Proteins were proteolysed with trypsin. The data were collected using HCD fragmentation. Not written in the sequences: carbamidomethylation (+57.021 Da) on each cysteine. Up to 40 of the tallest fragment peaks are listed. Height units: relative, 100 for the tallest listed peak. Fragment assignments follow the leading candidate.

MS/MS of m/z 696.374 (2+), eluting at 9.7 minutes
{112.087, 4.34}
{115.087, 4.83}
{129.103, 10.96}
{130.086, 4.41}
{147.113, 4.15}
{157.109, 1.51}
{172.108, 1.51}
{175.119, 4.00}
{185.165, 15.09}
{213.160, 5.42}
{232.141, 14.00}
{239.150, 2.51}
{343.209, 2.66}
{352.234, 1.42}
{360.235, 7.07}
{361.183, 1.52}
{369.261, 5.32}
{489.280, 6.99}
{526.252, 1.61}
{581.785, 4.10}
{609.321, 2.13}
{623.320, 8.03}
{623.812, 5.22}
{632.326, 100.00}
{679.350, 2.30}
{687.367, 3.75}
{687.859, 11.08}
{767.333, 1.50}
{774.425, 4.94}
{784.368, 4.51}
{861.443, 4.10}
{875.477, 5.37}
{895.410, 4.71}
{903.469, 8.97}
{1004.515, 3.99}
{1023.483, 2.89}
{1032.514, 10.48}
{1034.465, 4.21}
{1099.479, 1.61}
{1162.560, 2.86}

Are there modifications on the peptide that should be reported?
The answer is no.

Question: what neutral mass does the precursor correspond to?
(m/z − 1.00728) × 2 = 1390.733 Da.

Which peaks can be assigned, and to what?
- y1, 147.113
- y3, 360.235
- y4, 489.280
- y8, 1023.483
- b2, 213.160
- b3, 369.261
- b6, 774.425
- b7, 903.469
- b8, 1032.514
- b10++, 623.320
- y1-H2O, 129.103
- y1-NH3, 130.086
- y3-NH3, 343.209
- y9-NH3, 1162.560
- y9-NH3++, 581.785
- b3-NH3, 352.234
- a2, 185.165
- a7, 875.477
- a8, 1004.515
- precursor-H2O++, 687.367
- precursor-NH3++, 687.859
- imm R-NH3, 112.087

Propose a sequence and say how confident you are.
LVRQYNEEGRK
Certainty: 0.99

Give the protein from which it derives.
Heterogeneous nuclear ribonucleoprotein U-like protein 1 (Hnrnpul1, Q8VDM6), residues 591 to 601.

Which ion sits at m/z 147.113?
The m/z 147.113 peak is y1, meaning the last residue (K), charge 1+.

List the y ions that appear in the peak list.
y1, y3, y4 and y8.

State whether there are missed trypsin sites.
2 missed: after R3 and R10.